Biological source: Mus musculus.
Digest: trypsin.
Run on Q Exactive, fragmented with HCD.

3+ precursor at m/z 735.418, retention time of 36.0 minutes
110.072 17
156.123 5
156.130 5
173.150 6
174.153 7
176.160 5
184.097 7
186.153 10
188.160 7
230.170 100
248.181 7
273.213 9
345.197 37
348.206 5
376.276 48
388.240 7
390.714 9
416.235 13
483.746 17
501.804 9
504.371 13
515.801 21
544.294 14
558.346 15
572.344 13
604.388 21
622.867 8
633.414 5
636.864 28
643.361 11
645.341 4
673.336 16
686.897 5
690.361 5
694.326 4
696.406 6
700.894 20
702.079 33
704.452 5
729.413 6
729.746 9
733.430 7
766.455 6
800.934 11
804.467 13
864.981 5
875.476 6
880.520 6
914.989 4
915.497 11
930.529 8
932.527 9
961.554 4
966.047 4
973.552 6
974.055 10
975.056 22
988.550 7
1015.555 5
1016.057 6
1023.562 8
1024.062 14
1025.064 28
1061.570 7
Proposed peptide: (tmt)-DAQEK(tmt)LEQAEK(succ)K(tmt)
Reliability: 90%
Chemical formula: C87[13C]12H165N20[15N]3O32
Share of listed intensity explained: 54%
Bond coverage: 11 of 11
Protein's organism: Mus musculus
Observed mass: 2203.232 Da
Order not fixed by the main ion series: none
What each peak is: 230.170: cleaved tag, 345.197: b1+, 376.276: y1+, 388.240: a2+, 416.235: b2+, 515.801: b5++, 544.294: b3+, 572.344: b6++, 604.388: y2+, 636.864: b7++, 645.341: a4+, 673.336: b4+, 700.894: b8++, 729.413: parent-H2O+++, 729.746: parent-NH3+++, 733.430: y3+, 766.455: y8++, 800.934: b10++, 804.467: y4+, 914.989: b11++, 915.497: y5-NH3+, 930.529: y11++, 932.527: y5+, 1061.570: y6+